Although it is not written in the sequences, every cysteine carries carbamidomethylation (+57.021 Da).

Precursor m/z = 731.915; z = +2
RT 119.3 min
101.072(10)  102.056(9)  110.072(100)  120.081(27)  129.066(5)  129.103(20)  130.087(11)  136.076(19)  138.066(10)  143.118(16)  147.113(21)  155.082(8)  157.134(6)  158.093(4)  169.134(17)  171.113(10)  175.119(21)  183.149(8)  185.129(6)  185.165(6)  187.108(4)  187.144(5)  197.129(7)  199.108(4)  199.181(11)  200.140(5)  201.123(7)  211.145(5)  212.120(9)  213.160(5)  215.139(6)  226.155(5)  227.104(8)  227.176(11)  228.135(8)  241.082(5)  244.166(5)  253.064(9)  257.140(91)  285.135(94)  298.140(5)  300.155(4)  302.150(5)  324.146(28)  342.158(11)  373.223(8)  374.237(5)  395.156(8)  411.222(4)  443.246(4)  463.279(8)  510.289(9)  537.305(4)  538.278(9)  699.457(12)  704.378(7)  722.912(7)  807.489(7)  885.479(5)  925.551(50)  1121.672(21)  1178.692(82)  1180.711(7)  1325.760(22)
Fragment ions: Imm-Q = 101.07 | Imm-E = 102.06 | Imm-H = 110.07 | Imm-F = 120.08 | internal GP = 155.08 | internal AL-CO = 157.13 | y1-NH3 = 158.09 | internal PV-CO = 169.13 | y1 = 175.12 | internal AL = 185.13 | internal LV-CO = 185.17 | internal PV = 197.13 | internal PE-CO = 199.11 | internal VQ-CO = 200.14 | internal LV = 213.16 | internal PE = 227.10 | internal VQ = 228.14 | a2 = 257.14 | b2 = 285.14 | internal PEA = 298.14 | internal FGP = 302.15 | b3-H2O = 324.15 | b3 = 342.16 | internal PEAL = 411.22 | y8++ = 463.28 | b5 = 538.28 | y6 = 699.46 | precursor-H2O++ = 722.91 | y8 = 925.55 | y10 = 1121.67 | y11 = 1178.69 | y12 = 1325.76
Top candidate: HFGPVPEALVQIR (99%)
Elemental formula: C68H107N19O17
Monoisotopic mass: 1461.8092 Da
Intensity explained: 72%
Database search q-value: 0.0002
Protein: Peptidase S26 domain-containing protein (immp-1, Q9XVD2)
Location: 124-136
Order taken from the database: P4-V5, P6-E7, A8-I12

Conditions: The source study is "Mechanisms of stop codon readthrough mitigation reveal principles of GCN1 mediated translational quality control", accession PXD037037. The study covers Caenorhabditis elegans and Homo sapiens. Enzymatic digestion was performed using trypsin. Fragmentation was carried out by HCD, with Q Exactive HF as the instrument.